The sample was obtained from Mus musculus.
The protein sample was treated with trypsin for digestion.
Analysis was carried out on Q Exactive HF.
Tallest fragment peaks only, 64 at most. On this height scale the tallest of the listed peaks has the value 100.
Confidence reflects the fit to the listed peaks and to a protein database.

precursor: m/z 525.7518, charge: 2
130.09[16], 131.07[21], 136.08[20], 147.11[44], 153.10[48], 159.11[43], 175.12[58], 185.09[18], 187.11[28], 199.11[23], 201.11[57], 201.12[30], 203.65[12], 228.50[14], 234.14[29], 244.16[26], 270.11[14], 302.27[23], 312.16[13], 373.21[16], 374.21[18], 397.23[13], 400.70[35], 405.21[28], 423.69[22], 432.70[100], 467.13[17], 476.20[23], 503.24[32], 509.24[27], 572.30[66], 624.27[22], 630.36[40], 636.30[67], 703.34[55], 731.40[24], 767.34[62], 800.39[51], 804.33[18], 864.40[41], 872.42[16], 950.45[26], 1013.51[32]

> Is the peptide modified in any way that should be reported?
Reportable modification: yes; oxidation on M6.

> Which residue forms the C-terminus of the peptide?
Lysine (K)

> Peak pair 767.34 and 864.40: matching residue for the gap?
The observed gap, 97.06, agrees with the residue mass of proline (P), 97.05.

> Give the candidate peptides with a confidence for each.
{"VSPMTM(ox)SGPK": 0.98}

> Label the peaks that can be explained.
y8^2+ (432.70), y6 (636.30), y6-CH4SO (572.30), y7 (767.34), y7-CH4SO (703.34), y8-CH4SO (800.39), y1 (147.11), a2 (159.11), y8 (864.40), y8-CH4SO^2+ (400.70), b2 (187.11), y2 (244.16), y8-H2O^2+ (423.69), y1-NH3 (130.09)

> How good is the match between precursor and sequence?
The deviation from the calculated m/z of 525.7516 is +0.5 ppm.

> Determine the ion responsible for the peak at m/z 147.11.
The identity of the m/z 147.11 peak is y1: the last residue (K), charge 1+.

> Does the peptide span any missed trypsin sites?
No, none.

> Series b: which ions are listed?
b2.